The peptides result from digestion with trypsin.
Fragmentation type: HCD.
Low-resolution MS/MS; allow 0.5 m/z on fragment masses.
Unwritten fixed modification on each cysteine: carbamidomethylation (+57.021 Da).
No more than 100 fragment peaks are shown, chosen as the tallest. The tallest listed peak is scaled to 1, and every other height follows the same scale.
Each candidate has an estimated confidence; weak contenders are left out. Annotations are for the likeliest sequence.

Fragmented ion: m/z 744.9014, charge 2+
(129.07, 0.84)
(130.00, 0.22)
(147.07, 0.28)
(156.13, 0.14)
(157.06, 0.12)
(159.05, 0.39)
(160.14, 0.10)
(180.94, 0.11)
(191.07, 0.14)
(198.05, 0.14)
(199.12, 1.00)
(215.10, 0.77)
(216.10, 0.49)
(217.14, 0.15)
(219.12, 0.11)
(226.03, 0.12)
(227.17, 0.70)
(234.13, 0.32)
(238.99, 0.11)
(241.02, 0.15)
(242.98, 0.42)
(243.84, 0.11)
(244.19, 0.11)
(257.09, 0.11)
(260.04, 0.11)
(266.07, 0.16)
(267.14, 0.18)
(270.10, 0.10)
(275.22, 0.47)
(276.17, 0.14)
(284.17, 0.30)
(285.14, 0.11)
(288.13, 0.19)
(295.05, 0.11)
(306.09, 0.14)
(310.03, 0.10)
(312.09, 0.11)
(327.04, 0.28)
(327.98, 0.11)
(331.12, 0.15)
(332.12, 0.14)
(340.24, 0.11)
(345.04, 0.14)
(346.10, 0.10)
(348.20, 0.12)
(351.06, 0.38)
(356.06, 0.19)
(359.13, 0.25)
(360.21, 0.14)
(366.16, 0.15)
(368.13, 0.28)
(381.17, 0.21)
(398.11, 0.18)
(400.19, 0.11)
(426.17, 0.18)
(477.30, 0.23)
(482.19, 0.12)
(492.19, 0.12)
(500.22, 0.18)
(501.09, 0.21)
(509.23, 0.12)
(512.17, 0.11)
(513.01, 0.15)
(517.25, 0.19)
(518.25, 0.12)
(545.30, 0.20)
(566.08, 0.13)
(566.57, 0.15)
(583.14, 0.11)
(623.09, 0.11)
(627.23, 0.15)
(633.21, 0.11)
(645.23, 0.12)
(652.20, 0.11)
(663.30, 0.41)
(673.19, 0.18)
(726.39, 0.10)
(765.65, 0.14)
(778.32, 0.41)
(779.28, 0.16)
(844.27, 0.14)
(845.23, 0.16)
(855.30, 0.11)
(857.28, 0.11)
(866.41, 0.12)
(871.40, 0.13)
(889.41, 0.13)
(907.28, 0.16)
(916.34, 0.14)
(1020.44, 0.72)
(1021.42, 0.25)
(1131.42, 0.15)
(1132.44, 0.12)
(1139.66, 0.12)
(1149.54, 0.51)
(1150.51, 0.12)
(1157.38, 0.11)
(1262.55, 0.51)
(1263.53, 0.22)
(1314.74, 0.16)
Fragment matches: y1 +K (147.07), y2 +K (275.22), y4 +SD (477.30), y5 +W (663.30), y6 +D (778.32), y7 +E (907.28), y8 +L (1020.44), y9 +E (1149.54), y10 +I (1262.55), b2 +LL (227.17), b3 +I (340.24), y1-H2O (129.07), y7-H2O (889.41), a2 (199.12), Imm-W (159.05), y6 iso1 (779.28), y8 iso1 (1021.42), y9 iso1 (1150.51), y10 iso1 (1263.53)
Likeliest peptide: LLIELEDWSDKK
Posterior probability: 99%
PTMs: none | Elemental formula: C68H109N15O22 | Mass error: +0.7 ppm | Cleavages seen: 9 of 11 | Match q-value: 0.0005 | Neutral mass: 1487.788 Da